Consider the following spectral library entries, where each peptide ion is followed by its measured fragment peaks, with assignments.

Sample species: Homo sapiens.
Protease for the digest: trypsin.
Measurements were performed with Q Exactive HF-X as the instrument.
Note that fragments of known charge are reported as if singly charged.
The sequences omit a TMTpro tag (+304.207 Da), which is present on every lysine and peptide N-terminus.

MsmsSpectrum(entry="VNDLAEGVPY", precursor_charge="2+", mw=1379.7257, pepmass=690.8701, mz=np.array([279.134, 633.354, 746.437, 1003.539, 817.476, 288.203, 404.283, 110.072, 946.518, 877.612, 136.076, 305.214, 175.119, 230.170, 120.081, 451.321, 323.225, 201.087, 518.326, 376.288, 737.517, 1074.612, 716.363, 1225.696, 258.109, 718.442, 1102.608, 317.180, 235.119, 569.328, 709.522, 183.149, 409.241, 182.081, 233.180, 789.480, 187.071, 1822.003, 475.321, 461.308, 233.128, 388.288, 418.299, 321.211, 359.725, 438.808, 1380.917, 564.331, 1380.821, 169.061, 230.077, 173.092, 376.252, 271.177, 918.523, 452.299, 406.263, 588.406, 792.494, 580.392, 762.434, 721.492, 677.416, 232.177, 1721.961, 158.093, 716.472, 799.465, 1804.995, 211.108, 985.528, 576.379, 173.150, 116.071, 112.087, 632.350, 322.241, 561.372]), intensity=np.array([9999, 6782, 3571, 3134, 2031, 1520, 1456, 1432, 1361, 1226, 950, 922, 816, 687, 677, 652, 614, 603, 570, 507, 483, 451, 440, 406, 388, 360, 337, 334, 317, 298, 296, 272, 265, 260, 257, 244, 235, 231, 217, 207, 193, 186, 183, 181, 168, 167, 167, 156, 154, 152, 141, 140, 140, 138, 136, 135, 135, 132, 131, 125, 122, 121, 120, 119, 118, 118, 117, 117, 116, 115, 113, 111, 111, 109, 105, 103, 101, 101]), annotation=["y2+", "b3+", "b4+", "b7+", "b5+", "", "b1+", "", "b6+", "", "immonium Y", "whole tag", "", "", "", "", "", "internal AE", "b2+", "a1+", "", "a8+", "", "", "internal AEG", "a4+", "b8+", "", "", "", "", "", "", "y1+", "", "a5+", "internal EG", "", "", "", "", "", "", "", "", "", "", "", "", "internal EG-H2O", "internal ND", "internal AE-CO", "", "", "a6+", "", "", "", "", "", "", "", "", "", "", "", "", "b5-H2O+", "", "", "b7-H2O+", "", "", "", "", "", "", ""])
Confidence: secure

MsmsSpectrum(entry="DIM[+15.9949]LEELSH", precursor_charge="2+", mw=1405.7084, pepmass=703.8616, mz=np.array([156.077, 110.072, 243.109, 680.362, 987.534, 225.098, 858.491, 323.225, 1051.532, 1342.719, 420.242, 533.326, 451.321, 175.119, 616.363, 793.446, 305.214, 230.170, 922.489, 1100.618, 729.448, 505.332, 356.193, 661.459, 1406.716, 1169.641, 243.134, 272.161, 1164.619, 583.306, 1181.582, 259.093, 388.288, 1249.687, 1245.677, 136.076, 1167.656, 746.368, 1187.663, 548.374, 233.180, 197.104, 1324.711, 120.081, 485.236, 609.391, 372.176, 718.443, 418.300, 348.256, 959.539, 1023.536, 376.252, 404.283, 1185.597, 824.522, 538.354, 197.129, 1251.701, 365.227, 1072.628, 232.177, 235.119, 201.124, 467.225, 207.088, 614.280, 392.247, 765.452, 636.824, 715.452, 1252.683, 1233.639, 565.364, 300.448, 727.364, 546.359, 494.271, 215.139, 506.285, 1200.619, 175.108, 158.093, 1247.668, 1159.649, 701.453, 179.093, 312.156, 169.134, 173.150, 208.072, 354.166, 179.170, 288.203, 322.242, 241.082, 694.858, 195.088, 1033.526, 815.510]), intensity=np.array([9999, 6913, 4477, 3818, 2746, 2174, 2104, 2013, 1955, 1808, 1734, 1712, 1673, 1583, 1312, 1280, 1250, 1094, 1063, 1037, 1006, 904, 774, 742, 632, 605, 580, 567, 566, 498, 496, 449, 445, 439, 422, 408, 406, 403, 401, 394, 394, 371, 363, 359, 352, 337, 333, 305, 303, 296, 292, 292, 283, 282, 260, 260, 257, 253, 248, 245, 240, 234, 229, 216, 213, 207, 204, 199, 197, 196, 192, 191, 190, 187, 183, 177, 177, 173, 172, 171, 169, 168, 167, 165, 163, 159, 159, 158, 152, 149, 147, 145, 140, 139, 139, 139, 139, 138, 138, 138]), annotation=["y1+", "immonium H", "y2+", "b3+", "b6-CH4SO+", "y2-H2O+", "b5-CH4SO+", "", "b6+", "", "b1+", "b2+", "", "", "b3-CH4SO+", "b4+", "whole tag", "", "b5+", "b7-CH4SO+", "b4-CH4SO+", "a2+", "y3+", "", "prec+", "", "internal LE", "", "b7+", "", "", "internal EE", "", "", "", "", "", "", "", "", "", "", "", "", "y4+", "", "internal LEE", "", "", "", "", "a6+", "", "", "", "", "", "", "", "", "", "", "", "internal LS", "y4-H2O+", "", "y5+", "a1+", "a4+", "", "", "", "b8-H2O+", "", "", "y6+", "", "", "internal LE-CO", "", "", "", "", "", "", "", "", "", "", "", "", "internal LEE-H2O", "", "", "", "internal EE-H2O", "prec-H2O++", "", "b6-H2O+", ""])
Confidence: secure

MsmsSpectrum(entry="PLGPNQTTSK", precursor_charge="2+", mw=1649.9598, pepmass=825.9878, mz=np.array([1494.846, 1650.969, 1489.831, 515.352, 572.374, 305.214, 1136.625, 487.357, 230.170, 1079.603, 538.353, 451.320, 740.449, 639.401, 1476.823, 1346.761, 911.529, 783.470, 233.180, 1633.945, 868.507, 1472.811, 1421.804, 1012.576, 374.272, 1418.795, 1249.710, 232.177, 1113.623, 1190.638, 800.497, 388.288, 851.483, 976.488, 1200.651, 1265.683, 1119.598, 1185.623, 883.532, 340.162, 982.551, 816.983, 1062.579, 924.484, 1182.642, 1218.661, 1453.800, 981.505, 179.170, 1117.610, 155.081, 1459.810, 212.103, 907.459, 1340.734, 1095.612, 984.581, 248.194, 173.150, 1470.824, 919.462, 980.500, 975.489, 1445.807, 402.268, 397.184, 755.475, 175.156, 832.418, 1257.658, 850.498, 922.473, 544.378, 965.525, 1330.690, 1450.817, 663.398, 286.151, 300.441, 1605.944, 498.232, 607.321, 1403.780, 233.187, 722.438, 175.119, 1329.742, 178.167, 993.518, 979.496, 1338.721, 1061.599, 1101.588, 1461.805, 668.444, 904.454, 1400.771, 1069.589, 1521.834, 994.565]), intensity=np.array([9999, 9961, 6792, 6075, 4632, 4528, 4471, 3713, 3292, 3017, 2704, 2630, 2607, 2544, 2272, 1915, 1777, 1497, 1239, 1171, 1097, 1022, 1016, 972, 780, 722, 713, 671, 663, 607, 555, 547, 546, 522, 500, 426, 417, 404, 401, 379, 373, 361, 360, 346, 341, 339, 337, 334, 330, 329, 323, 323, 315, 311, 309, 300, 294, 290, 286, 286, 285, 282, 280, 279, 266, 265, 258, 252, 252, 233, 226, 226, 221, 212, 206, 206, 206, 206, 204, 199, 198, 198, 195, 189, 186, 178, 177, 176, 175, 173, 172, 170, 169, 164, 157, 154, 153, 152, 148, 141]), annotation=["", "prec+", "", "b2+", "b3+", "whole tag", "y8+", "a2+", "", "y7+", "y2+", "y1+", "y4+", "y3+", "", "", "b6+", "b5+", "", "", "y5+", "", "", "b7+", "a1+", "", "y9+", "", "b8+", "", "", "", "y5-NH3+", "", "b9+", "", "y8-NH3+", "", "a6+", "internal PNQ", "y6+", "prec-H2O++", "y7-NH3+", "", "b9-H2O+", "", "", "", "", "", "internal GP", "", "internal PN", "", "", "b8-H2O+", "a7+", "", "", "", "", "", "", "", "b1+", "internal GPNQ", "a5+", "", "", "", "y5-H2O+", "", "a3+", "y6-NH3+", "", "", "", "", "", "", "", "", "", "", "y4-H2O+", "", "", "", "", "", "", "y7-H2O+", "", "", "", "", "", "", "", "b7-H2O+"])
Confidence: secure